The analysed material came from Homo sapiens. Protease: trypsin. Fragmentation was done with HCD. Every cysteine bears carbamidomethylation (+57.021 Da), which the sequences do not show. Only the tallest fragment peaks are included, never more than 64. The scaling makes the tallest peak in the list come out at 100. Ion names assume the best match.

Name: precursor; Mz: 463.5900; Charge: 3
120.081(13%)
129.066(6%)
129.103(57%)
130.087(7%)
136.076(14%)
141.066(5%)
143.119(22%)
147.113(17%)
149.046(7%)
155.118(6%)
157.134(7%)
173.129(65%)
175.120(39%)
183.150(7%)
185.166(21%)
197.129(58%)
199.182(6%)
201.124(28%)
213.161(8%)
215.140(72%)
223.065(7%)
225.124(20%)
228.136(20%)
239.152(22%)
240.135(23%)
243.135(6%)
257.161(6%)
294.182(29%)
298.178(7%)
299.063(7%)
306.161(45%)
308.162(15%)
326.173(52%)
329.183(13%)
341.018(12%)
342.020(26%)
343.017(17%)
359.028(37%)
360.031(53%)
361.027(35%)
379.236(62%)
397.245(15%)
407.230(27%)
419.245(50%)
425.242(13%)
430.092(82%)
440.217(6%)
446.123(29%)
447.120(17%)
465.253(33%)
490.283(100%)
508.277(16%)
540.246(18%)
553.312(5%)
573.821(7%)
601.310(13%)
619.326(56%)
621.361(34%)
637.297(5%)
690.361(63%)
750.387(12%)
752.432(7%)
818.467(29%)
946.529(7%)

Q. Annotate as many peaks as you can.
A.
175.12	y1
306.16	y2
419.25	y3
490.28	y4
619.33	y5
690.36	y6
818.47	y7
573.82	y10++
243.14	b2
601.31	y5-H2O
465.25	y8-NH3++
621.36	y11-H2O++
225.12	b2-H2O
326.17	b3-H2O
425.24	b4-H2O
752.43	b7-H2O
215.14	a2
329.18	int(TVQ)

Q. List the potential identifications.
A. ELTVQKAEALMR - 90%